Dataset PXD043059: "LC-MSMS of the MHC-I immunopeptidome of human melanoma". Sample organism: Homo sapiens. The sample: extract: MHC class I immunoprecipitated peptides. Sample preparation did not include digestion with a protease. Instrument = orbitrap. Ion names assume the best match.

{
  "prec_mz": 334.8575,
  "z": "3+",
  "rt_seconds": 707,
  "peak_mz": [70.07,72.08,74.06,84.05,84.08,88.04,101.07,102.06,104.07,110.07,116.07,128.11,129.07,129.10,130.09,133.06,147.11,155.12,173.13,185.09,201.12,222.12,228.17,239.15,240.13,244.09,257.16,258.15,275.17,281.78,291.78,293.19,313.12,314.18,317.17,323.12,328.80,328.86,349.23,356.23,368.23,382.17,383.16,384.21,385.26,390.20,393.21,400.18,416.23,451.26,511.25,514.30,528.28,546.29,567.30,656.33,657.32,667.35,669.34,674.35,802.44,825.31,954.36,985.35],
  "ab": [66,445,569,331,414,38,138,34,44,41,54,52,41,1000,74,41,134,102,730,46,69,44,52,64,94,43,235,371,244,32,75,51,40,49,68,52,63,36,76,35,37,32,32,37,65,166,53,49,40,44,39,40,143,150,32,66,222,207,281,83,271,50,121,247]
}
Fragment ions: 147.11: y1 +K; 74.06: y1^2+; 275.17: y2 +Q; 390.20: y3 +D; 546.29: y5 +GV; 674.35: y6 +Q; 802.44: y7 +K; 451.26: y8^2+ +V; 201.12: b2 +TV; 514.30: b5 +KQG; 129.10: y1-18; 130.09: y1-17; 257.16: y2-18; 258.15: y2-17; 528.28: y5-18; 656.33: y6-18; 657.32: y6-17; 393.21: y7-17^2+; 173.13: a2; 228.17: int. VK; 244.09: int. DQ; 314.18: int. KQG; 356.23: int. VKQ; 400.18: int. QGVD; 72.08: imm(V); 84.05: imm(Q-17); 84.08: imm(K-17); 88.04: imm(D); 101.07: imm(Q)
Peptide call: TVKQGVDQK
Match probability: 99%
Monoisotopic mass: 1001.5506 Da; Mass error: +0.1 ppm; Stretches of unproven order: none